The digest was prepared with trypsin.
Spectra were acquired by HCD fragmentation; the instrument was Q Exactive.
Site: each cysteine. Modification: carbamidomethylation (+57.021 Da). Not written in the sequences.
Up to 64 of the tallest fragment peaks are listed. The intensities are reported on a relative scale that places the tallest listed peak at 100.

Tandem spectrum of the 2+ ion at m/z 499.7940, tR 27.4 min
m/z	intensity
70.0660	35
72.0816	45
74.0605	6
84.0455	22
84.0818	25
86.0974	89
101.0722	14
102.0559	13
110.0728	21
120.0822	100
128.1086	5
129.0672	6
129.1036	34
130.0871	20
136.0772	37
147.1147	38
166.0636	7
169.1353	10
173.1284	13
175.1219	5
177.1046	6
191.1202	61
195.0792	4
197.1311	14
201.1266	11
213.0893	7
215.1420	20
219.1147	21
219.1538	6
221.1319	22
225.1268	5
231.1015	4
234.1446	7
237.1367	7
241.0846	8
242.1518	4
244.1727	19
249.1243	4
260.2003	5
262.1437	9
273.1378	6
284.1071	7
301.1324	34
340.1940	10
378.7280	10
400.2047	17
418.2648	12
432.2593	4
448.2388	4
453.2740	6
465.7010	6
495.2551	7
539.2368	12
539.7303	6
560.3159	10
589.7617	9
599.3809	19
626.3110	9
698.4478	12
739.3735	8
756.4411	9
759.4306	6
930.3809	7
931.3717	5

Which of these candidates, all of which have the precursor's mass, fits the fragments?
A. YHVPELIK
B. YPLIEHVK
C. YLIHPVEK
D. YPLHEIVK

A, i.e. YHVPELIK.

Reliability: 95%
Identified fragments: [(147.11, "y1+"), (260.20, "y2+"), (599.38, "y5+"), (698.45, "y6+"), (418.26, "y7++"), (301.13, "b2+"), (400.20, "b3+"), (249.12, "b4++"), (626.31, "b5+"), (739.37, "b6+"), (129.10, "y1-H2O+"), (130.09, "y1-NH3+"), (273.14, "a2+"), (453.27, "int. PELI"), (70.07, "imm P"), (72.08, "imm V"), (84.05, "imm E-H2O"), (84.08, "imm K-NH3"), (86.10, "imm L/I"), (102.06, "imm E"), (110.07, "imm H"), (136.08, "imm Y")]